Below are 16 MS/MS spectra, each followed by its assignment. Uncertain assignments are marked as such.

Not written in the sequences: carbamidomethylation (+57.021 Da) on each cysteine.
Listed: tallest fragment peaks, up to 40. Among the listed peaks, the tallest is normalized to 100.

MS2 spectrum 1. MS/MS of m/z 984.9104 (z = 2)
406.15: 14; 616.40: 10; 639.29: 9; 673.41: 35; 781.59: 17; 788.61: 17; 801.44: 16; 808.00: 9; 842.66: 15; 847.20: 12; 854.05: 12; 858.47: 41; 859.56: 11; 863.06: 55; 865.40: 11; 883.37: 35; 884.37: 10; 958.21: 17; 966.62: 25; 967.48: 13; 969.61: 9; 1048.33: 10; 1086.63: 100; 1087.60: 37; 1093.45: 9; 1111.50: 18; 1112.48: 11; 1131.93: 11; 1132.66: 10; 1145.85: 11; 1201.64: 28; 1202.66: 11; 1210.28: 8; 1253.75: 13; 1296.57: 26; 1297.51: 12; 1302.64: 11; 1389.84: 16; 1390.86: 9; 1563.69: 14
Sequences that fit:
1. DEYGDSTDPMGGAGPISGDK 99%
Assigned peaks: y_4 406.15, y_6 +PI 616.40, y_7 +G 673.41, y_9 +GA 801.44, y_10 +G 858.47, y_12 +PM 1086.63, y_13 +D 1201.64, y_14 +T 1302.64, y_15 +S 1389.84, y_17^2 +GD 781.59, y_18^2 +Y 863.06, b_8 883.37, b_10 +PM 1111.50, b_13 +GGA 1296.57, b_16 +GPI 1563.69, y_18-H2O^2 854.05, b_8-H2O 865.40, b_10-H2O 1093.45, a_6 639.29, y_10+i 859.56, b_8+i 884.37, y_12+i 1087.60, b_10+i 1112.48, y_13+i 1202.66, b_13+i 1297.51, y_15+i 1390.86

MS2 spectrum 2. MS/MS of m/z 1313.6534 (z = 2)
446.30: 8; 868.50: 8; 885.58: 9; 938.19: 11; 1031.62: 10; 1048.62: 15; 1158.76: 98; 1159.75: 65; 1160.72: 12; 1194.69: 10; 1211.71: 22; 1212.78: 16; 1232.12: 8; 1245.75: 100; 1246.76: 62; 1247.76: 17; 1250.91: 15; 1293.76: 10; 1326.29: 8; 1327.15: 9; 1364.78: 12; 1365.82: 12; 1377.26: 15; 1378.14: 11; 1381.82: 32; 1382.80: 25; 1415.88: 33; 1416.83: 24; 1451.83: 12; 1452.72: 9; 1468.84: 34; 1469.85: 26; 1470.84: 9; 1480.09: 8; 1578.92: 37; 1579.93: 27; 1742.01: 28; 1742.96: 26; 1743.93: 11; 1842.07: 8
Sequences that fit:
1. NLIMENAVYYVASPEACAAILWK 90%
Assigned peaks: y_3 +LWK 446.30, y_10 1158.76, y_11 +S 1245.75, y_13 +VA 1415.88, y_14 +Y 1578.92, y_15 +Y 1742.01, b_8 885.58, b_9 +Y 1048.62, b_10 +Y 1211.71, b_12 +VA 1381.82, b_13 +S 1468.84, b_8-NH3 868.50, b_9-NH3 1031.62, b_10-NH3 1194.69, b_11-NH3 1293.76, b_12-NH3 1364.78, b_13-NH3 1451.83, y_10+i 1159.75, b_10+i 1212.78, y_11+i 1246.76, b_12-NH3+i 1365.82, b_12+i 1382.80, y_13+i 1416.83, b_13-NH3+i 1452.72, b_13+i 1469.85, y_14+i 1579.93, y_15+i 1742.96

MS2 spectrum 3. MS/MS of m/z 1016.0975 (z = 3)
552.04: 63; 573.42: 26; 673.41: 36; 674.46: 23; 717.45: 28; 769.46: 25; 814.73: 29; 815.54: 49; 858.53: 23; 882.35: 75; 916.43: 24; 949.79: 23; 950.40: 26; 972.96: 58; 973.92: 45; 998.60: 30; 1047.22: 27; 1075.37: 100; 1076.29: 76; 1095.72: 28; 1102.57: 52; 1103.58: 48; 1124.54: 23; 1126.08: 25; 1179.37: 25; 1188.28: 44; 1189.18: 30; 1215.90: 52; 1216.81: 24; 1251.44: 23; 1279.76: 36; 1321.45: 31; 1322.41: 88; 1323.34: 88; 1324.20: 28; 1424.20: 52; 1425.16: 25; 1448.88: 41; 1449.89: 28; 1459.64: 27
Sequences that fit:
1. TVCDAAGCVKDEYGDSTDPM[Oxidation]GGAGPISGDK 60%
Assigned peaks: y_7 673.41, y_10 +GGA 858.53, y_12 +PM[Oxidation] 1102.57, y_12^2 552.04, y_28^3 949.79, b_18^2 972.96, b_24^2 1215.90, b_26^2 +PI 1321.45, b_9-H2O 916.43

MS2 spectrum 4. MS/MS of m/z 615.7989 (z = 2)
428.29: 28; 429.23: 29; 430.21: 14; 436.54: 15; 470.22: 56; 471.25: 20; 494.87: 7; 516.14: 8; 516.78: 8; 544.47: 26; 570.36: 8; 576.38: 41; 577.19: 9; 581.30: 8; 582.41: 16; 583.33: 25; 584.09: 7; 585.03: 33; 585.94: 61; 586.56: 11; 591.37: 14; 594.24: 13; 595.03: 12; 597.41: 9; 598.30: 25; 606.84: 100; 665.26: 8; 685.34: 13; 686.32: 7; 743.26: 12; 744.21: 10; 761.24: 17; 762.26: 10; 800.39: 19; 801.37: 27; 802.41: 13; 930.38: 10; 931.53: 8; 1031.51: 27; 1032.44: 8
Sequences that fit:
1. AQTGGMSQPPTR 90%
Assigned peaks: y_4 470.22, y_5 +Q 598.30, y_6 +S 685.34, y_9 +GGM 930.38, y_10 +T 1031.51, y_10^2 516.14, b_8 761.24, y_5-NH3 581.30, b_8-H2O 743.26, precursor-H2O^2 606.84, y_4+i 471.25, y_6+i 686.32, b_8+i 762.26, y_10+i 1032.44

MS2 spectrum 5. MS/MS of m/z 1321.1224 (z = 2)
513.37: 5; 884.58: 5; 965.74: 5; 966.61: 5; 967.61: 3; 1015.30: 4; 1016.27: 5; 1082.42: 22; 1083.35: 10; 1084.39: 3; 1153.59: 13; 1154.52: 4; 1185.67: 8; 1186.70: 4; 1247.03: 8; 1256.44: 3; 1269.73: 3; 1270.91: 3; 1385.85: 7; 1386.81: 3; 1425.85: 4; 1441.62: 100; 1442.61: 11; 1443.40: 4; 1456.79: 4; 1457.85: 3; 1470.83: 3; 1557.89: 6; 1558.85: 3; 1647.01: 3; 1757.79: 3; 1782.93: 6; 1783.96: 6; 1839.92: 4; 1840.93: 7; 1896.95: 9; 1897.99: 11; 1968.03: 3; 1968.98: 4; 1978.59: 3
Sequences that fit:
1. GQVLEFAGGPQGDAEGEDGGAGEPVGLK 90%
Assigned peaks: y_5 513.37, y_10 884.58, y_13 +GED 1185.67, y_15 +AE 1385.85, y_17 +GD 1557.89, y_19 +PQ 1782.93, y_20 +G 1839.92, y_21 +G 1896.95, y_22 +A 1968.03, b_15 1456.79, b_18 +GED 1757.79, y_13+i 1186.70, y_15+i 1386.81, b_15+i 1457.85, y_17+i 1558.85, y_19+i 1783.96, y_21+i 1897.99

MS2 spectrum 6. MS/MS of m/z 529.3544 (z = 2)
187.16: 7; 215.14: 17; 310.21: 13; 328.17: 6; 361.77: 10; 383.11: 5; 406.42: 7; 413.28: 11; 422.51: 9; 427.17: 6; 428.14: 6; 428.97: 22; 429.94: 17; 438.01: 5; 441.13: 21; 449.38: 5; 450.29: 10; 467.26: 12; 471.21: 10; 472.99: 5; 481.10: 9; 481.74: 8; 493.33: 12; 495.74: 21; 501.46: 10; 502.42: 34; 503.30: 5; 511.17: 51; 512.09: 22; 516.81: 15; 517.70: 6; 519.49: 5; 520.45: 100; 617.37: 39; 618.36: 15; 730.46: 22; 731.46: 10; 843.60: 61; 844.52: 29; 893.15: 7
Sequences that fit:
1. LTLLPFLIK 99%
Assigned peaks: y_5 617.37, y_6 +L 730.46, y_7 +L 843.60, y_7^2 422.51, y_8^2 +T 472.99, b_2 +LT 215.14, b_3 +L 328.17, b_3-H2O 310.21, a_2 187.16, a_4 413.28, y_5+i 618.36, y_6+i 731.46, y_7+i 844.52

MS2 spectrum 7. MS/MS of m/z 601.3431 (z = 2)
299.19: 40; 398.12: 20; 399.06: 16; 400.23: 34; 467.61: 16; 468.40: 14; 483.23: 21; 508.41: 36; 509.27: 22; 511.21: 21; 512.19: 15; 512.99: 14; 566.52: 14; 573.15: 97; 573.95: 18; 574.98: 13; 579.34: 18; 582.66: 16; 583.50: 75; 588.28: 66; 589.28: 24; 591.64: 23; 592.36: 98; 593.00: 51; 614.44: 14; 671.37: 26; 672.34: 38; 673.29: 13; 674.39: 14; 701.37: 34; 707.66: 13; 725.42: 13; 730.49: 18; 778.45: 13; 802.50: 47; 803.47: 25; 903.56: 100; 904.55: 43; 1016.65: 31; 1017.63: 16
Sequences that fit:
1. NALTTLPTTAAK 90%
Assigned peaks: y_6 588.28, y_7 +L 701.37, y_8 +T 802.50, y_9 +T 903.56, y_10 +L 1016.65, b_3 +NAL 299.19, b_4 +T 400.23, b_6 +TL 614.44, b_5-H2O 483.23, precursor-H2O^2 592.36, y_6+i 589.28, y_8+i 803.47, y_9+i 904.55, y_10+i 1017.63

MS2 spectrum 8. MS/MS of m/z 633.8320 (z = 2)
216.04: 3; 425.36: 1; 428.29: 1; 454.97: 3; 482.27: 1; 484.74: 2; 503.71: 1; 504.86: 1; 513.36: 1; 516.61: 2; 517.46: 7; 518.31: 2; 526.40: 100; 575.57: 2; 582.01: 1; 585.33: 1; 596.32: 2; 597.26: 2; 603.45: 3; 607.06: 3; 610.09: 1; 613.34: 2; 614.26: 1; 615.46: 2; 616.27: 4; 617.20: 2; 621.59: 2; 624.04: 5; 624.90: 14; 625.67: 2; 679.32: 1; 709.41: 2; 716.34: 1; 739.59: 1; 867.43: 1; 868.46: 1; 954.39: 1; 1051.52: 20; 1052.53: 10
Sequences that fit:
1. SQPSGTINGHLR 99%
Assigned peaks: y_4 482.27, y_5 +N 596.32, y_6 +I 709.41, y_10 1051.52, y_10^2 526.40, b_2 +SQ 216.04, y_10-H2O^2 517.46, precursor-H2O^2 624.90, y_10+i 1052.53

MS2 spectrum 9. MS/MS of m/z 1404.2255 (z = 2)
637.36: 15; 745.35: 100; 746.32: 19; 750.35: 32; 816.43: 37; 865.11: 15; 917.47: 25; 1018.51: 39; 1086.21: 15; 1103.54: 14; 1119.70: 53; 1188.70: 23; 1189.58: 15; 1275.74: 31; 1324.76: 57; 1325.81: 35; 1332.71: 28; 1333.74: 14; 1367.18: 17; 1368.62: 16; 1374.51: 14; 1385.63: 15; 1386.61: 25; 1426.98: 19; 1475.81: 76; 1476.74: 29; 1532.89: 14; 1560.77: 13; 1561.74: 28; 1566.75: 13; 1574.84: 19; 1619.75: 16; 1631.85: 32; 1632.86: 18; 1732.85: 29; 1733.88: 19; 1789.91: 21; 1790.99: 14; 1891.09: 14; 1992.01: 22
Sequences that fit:
1. GAYFVVLPEVTGVAESGLTTAPGSSIER 90%
Assigned peaks: y_7 745.35, y_8 +A 816.43, y_9 +T 917.47, y_10 +T 1018.51, y_12 +GL 1188.70, y_13 +S 1275.74, y_15 +AE 1475.81, y_16 +V 1574.84, y_17 +G 1631.85, y_18 +T 1732.85, y_22^2 1086.21, b_6 637.36, b_7 +L 750.35, b_13 1332.71, b_15 +AE 1532.89, b_16 +S 1619.75, b_18 +GL 1789.91, b_19 +T 1891.09, b_20 +T 1992.01, y_14-H2O 1386.61, y_7+i 746.32, y_12+i 1189.58, b_13+i 1333.74, y_15+i 1476.74, y_17+i 1632.86, y_18+i 1733.88, b_18+i 1790.99

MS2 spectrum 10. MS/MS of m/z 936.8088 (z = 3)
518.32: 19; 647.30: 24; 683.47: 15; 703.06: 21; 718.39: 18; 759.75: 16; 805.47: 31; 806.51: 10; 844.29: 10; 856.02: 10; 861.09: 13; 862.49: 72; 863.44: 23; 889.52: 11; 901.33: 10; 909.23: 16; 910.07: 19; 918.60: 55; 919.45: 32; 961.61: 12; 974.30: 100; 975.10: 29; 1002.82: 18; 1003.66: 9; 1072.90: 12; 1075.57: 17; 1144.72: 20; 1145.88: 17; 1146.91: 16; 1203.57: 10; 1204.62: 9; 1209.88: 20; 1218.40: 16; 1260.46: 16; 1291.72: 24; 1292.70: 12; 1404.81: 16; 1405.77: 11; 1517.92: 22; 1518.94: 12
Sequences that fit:
1. LLM[Oxidation]PLVNEAFFLLSENVGSAEDIDR 99%
Assigned peaks: y_4 518.32, y_5 +E 647.30, y_6 +A 718.39, y_7 +S 805.47, y_8 +G 862.49, y_9 +V 961.61, y_10 +N 1075.57, y_11 +E 1204.62, y_22^2 1218.40, b_6 683.47, b_10 1144.72, b_13 +FLL 1517.92, b_17^2 974.30, b_18^2 +G 1002.82, b_22^2 1203.57, b_23^2 +I 1260.46, y_13^2 or b_12^2 703.06, b_13^2 or y_14^2 759.75, b_12 or y_13 1404.81, y_7+i 806.51, y_8+i 863.44, b_10+i 1145.88, b_13+i 1518.94

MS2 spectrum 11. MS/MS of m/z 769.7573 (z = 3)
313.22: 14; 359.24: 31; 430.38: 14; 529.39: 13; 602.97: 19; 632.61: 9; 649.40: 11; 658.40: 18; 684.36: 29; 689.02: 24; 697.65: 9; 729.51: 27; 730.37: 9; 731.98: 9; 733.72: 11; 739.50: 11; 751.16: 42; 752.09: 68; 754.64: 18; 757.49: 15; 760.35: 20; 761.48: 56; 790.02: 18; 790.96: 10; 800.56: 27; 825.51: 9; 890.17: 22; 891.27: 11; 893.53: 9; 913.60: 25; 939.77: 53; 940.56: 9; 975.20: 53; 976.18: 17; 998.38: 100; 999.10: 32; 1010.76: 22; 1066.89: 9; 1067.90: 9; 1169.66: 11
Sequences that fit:
1. AAAVPLTDPETQSLIAAEVAALR 90%
Assigned peaks: y_3 +ALR 359.24, y_4 +A 430.38, y_5 +V 529.39, y_6 +E 658.40, y_7 +A 729.51, y_8 +A 800.56, y_9 +I 913.60, y_19^2 998.38, b_4 313.22, b_8 739.50, b_15^2 754.64, b_16^2 +A 790.02, b_17^2 +A 825.51, b_18^2 +E 890.17, b_19^2 +V 939.77, b_20^2 +A 975.20, b_21^2 +A 1010.76, b_14-H2O^2 689.02, y_7+i 730.37

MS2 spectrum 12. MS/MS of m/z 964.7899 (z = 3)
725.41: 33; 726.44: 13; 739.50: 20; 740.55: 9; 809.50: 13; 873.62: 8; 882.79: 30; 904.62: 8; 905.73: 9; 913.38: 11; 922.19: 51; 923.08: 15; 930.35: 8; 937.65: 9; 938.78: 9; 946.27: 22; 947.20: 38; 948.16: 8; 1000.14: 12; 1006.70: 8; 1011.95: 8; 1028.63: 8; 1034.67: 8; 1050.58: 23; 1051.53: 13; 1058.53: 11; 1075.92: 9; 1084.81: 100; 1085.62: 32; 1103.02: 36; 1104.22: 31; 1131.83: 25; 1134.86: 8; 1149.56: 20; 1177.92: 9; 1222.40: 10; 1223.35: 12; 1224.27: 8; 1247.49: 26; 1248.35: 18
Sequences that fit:
1. YSPDYVPEVPTIAAGFNDFPWSYTR 60%
Assigned peaks: y_6 809.50, y_15^2 873.62, y_16^2 +P 922.19, y_19^2 +PEV 1084.81, b_6 725.41, b_9 +PEV 1050.58, b_6+i 726.44, b_9+i 1051.53

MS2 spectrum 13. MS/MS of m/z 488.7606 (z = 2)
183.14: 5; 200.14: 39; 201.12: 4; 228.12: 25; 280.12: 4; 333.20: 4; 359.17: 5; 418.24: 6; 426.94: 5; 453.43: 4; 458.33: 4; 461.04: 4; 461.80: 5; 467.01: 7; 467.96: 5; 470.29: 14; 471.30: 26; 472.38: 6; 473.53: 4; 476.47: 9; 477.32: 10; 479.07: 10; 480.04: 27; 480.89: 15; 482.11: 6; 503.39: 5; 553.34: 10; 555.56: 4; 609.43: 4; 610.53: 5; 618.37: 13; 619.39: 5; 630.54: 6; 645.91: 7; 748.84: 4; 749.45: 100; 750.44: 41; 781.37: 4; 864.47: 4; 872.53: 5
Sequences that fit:
1. NIMDGLSVK 98%
Assigned peaks: y_3 +SVK 333.20, y_5 +GL 503.39, y_6 +D 618.37, y_7 +M 749.45, b_2 +NI 228.12, b_3 +M 359.17, a_2 200.14, precursor-H2O^2 480.04, y_6+i 619.39, y_7+i 750.44

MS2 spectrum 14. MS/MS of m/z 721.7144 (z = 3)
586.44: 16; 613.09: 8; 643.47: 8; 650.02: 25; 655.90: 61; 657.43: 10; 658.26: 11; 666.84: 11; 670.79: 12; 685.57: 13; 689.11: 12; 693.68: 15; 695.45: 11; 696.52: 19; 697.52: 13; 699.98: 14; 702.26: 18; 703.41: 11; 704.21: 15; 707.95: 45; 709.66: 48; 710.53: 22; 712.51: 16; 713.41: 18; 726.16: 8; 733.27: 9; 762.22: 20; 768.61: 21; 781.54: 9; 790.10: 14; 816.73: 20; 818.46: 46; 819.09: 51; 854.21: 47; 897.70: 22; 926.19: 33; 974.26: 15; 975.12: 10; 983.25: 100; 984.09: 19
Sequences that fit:
1. VVNGSAGQPQAQGQLAAPGKER 90%
Assigned peaks: y_5 586.44, y_6 +A 657.43, y_12^2 613.09, y_14^2 +PQ 726.16, y_15^2 +Q 790.10, y_16^2 +G 818.46, y_17^2 +A 854.21, y_18^2 +S 897.70, y_19^2 +G 926.19, y_20^2 +N 983.25, y_20^3 655.90, b_8 713.41, b_8-H2O 695.45, b_15-H2O^2 709.66

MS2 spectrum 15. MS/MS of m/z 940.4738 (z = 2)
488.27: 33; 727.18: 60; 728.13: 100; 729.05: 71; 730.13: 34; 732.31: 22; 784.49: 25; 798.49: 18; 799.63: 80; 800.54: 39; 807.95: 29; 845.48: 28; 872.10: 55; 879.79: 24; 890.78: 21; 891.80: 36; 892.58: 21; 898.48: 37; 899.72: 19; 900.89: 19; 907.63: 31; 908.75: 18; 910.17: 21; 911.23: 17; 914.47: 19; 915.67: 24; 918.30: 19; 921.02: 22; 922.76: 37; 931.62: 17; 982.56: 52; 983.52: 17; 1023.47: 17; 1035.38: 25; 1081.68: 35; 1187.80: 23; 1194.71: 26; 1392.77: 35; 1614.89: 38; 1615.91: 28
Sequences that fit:
1. HKGSFEIVHIEDAAGNR 99%
Assigned peaks: y_5 488.27, y_7 +ED 732.31, y_8 +I 845.48, y_9 +H 982.56, y_10 +V 1081.68, y_11 +I 1194.71, y_15 1614.89, y_15^2 807.95, y_16^2 +K 872.10, b_7 799.63, b_8 +V 898.48, b_12 1392.77, precursor-H2O^2 931.62, b_7+i 800.54, y_9+i 983.52, y_15+i 1615.91

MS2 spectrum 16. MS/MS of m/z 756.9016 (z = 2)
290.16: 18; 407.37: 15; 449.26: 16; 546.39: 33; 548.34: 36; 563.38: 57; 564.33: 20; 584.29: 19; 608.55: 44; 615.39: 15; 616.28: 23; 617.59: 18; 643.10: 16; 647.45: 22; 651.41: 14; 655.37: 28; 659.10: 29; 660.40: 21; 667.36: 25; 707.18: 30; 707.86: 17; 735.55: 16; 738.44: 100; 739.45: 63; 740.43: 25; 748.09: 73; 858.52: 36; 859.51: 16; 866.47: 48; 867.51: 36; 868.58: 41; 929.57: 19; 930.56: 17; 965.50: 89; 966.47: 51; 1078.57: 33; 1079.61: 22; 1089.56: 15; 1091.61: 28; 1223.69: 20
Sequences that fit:
1. APAAAMAATPPPPPPR 90%
Assigned peaks: y_5 563.38, y_6 +P 660.40, y_8 +TP 858.52, y_9 +A 929.57, b_7 584.29, b_8 +A 655.37, y_4-NH3 449.26, b_9-H2O 738.44, b_14-H2O 1223.69, precursor-H2O^2 748.09, y_5+i 564.33, b_9-H2O+i 739.45, y_8+i 859.51

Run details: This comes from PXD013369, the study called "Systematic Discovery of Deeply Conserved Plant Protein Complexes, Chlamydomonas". The sample is from Chlamydomonas reinhardtii. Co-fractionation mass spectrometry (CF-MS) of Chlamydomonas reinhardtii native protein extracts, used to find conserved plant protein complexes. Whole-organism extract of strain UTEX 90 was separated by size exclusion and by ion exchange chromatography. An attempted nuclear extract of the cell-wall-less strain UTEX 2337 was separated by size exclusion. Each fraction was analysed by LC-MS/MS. enzyme=trypsin. The fragment scans are low resolution (about ±0.5 m/z).